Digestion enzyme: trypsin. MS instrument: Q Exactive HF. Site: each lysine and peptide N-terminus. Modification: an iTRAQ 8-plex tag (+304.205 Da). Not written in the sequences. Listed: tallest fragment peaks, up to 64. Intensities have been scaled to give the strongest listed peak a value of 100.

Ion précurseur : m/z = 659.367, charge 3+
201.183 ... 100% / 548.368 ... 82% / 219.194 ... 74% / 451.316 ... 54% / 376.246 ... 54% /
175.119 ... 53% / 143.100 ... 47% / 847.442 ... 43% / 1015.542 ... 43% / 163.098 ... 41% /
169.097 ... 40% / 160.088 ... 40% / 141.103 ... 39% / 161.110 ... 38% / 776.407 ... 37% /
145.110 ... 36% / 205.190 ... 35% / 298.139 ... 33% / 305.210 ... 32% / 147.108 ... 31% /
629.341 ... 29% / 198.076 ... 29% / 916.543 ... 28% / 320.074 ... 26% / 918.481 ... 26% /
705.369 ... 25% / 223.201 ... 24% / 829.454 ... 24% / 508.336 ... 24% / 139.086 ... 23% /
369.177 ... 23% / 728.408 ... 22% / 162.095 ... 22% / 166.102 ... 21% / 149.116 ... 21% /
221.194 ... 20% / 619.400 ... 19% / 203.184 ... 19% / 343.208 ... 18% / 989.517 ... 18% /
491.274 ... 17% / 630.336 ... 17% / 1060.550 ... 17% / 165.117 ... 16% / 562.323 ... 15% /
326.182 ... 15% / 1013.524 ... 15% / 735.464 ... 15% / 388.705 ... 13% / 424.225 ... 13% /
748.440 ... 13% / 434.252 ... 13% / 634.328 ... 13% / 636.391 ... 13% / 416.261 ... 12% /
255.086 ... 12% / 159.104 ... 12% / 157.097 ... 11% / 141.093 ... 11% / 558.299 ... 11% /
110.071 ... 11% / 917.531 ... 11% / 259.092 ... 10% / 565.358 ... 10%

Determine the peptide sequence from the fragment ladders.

The uncharged mass of the precursor at m/z 659.367 (3+) is 1975.079 Da.

y ladder, read from the C-terminal end, beginning with water plus a proton (19.018):
y1 451.316: +432.298 = K(+304.21)
y2 548.368: +97.052 = P
y3 619.400: +71.032 = A
y4 748.440: +129.040 = E
y6 916.543: +168.103 = a gap that could be A + P
Subtract the last y ion from the whole peptide (MH+): 1059.54 = a gap, left open

b series, N-terminal end first, starting from the mass of a proton (1.007):
b1 434.252: +433.245 = E with the terminal +304.21
b3 634.328: +200.076 = a gap that could be A + E, or C + P
b4 705.369: +71.041 = A
b5 776.407: +71.038 = A
b6 847.442: +71.035 = A
b7 918.481: +71.039 = A
b8 989.517: +71.036 = A
b9 1060.550: +71.033 = A

That gives E(200.076 Da)AAAAAA(168.103 Da)EAPK; these steps do not settle the rest.

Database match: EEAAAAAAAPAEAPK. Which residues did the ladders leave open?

- EA: calculated 200.080, observed 200.076
- PA: calculated 168.090, observed 168.103
Total: 1975.084 Da calculated, 1975.079 Da from the precursor.

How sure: 99%
Peak identities:
298.139  int. PAE
305.210  intact tag
369.177  int. APAE
434.252  b1
451.316  y1
548.368  y2
619.400  y3
634.328  b3
705.369  b4
748.440  y4
776.407  b5
847.442  b6
916.543  y6
918.481  b7
989.517  b8
1060.550  b9